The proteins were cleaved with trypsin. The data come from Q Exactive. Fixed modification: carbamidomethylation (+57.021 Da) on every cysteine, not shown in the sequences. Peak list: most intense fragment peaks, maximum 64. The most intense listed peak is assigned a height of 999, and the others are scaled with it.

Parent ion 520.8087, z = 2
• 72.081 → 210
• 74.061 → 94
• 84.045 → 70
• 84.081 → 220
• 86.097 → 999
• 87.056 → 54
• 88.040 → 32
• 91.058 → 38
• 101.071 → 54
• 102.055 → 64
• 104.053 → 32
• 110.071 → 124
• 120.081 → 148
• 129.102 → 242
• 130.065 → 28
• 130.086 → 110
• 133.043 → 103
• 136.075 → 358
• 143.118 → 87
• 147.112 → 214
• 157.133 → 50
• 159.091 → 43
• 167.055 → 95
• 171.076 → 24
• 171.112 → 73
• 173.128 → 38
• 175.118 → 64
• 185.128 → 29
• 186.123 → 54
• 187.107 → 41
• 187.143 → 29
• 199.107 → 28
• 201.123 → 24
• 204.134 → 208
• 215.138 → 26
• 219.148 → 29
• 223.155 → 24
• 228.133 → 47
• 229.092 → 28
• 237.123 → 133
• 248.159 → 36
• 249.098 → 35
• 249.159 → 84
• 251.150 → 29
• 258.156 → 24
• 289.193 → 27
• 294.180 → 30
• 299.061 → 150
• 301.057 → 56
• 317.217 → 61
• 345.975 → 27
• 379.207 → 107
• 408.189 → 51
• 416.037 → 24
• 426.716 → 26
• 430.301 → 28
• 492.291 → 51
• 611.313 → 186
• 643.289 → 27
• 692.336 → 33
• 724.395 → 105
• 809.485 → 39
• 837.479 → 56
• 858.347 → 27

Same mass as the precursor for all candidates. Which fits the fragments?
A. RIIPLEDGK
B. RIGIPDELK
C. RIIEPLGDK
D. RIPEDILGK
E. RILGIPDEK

Select D (RIPEDILGK). Matching b and y ions: 3 for A, 1 for B, 1 for C, 7 for D and 1 for E.

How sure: 99%
Annotation: 84.045 immonium E-H2O; 84.081 immonium K-NH3; 86.097 immonium L/I; 88.040 immonium D; 102.055 immonium E; 129.102 y1-H2O; 130.086 y1-NH3; 147.112 y1; 186.123 y2-H2O; 187.107 y2-NH3; 204.134 y2; 317.217 y3; 430.301 y4; 611.313 b5; 724.395 b6; 809.485 a7; 837.479 b7
Probably co-isolated: IQHILCTGNLCTK, charge 3, m/z 519.93; its peaks: 248.159 y2; 379.207 b3; 408.189 y3; 492.291 b4; 692.336 y6